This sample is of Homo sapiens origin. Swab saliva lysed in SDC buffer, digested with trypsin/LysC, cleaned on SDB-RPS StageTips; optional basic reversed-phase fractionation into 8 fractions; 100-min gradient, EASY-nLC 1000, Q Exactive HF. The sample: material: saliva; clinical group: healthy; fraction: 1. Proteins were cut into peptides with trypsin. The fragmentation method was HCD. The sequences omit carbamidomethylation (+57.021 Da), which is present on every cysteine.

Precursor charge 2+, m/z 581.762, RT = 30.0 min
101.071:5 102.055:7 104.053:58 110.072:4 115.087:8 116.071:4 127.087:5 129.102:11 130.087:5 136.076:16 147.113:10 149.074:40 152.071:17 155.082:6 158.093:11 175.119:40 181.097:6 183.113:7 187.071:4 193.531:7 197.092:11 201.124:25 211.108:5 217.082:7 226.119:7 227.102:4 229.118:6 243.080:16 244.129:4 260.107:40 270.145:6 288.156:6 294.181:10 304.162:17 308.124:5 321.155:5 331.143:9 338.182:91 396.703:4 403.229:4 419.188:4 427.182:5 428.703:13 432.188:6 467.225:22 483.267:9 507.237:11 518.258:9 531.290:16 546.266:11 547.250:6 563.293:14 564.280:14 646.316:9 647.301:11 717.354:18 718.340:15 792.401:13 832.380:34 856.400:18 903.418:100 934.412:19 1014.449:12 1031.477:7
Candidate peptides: {"MQAN(+0.98)ADQVER": "very strong"}
Modifications: deamidation on N4; Elemental formula: C45H75N15O19S; Calculated mass: 1161.5084 Da; Share of listed intensity explained: 48%; Species: Homo sapiens
Fragment annotation: 101.071 is immonium Q; 102.055 is immonium E; 104.053 is immonium M; 158.093 is y1-NH3; 175.119 is y1; 187.071 is int(AN(+0.98)); 201.124 is int(VE-CO); 211.108 is int(VE-H2O); 229.118 is int(VE); 243.080 is b2-NH3; 260.107 is b2; 304.162 is y2; 331.143 is b3; 403.229 is y3; 507.237 is y9-H2O^2; 531.290 is y4; 646.316 is y5; 717.354 is y6; 832.380 is y7; 903.418 is y8; 1014.449 is y9-NH3; 1031.477 is y9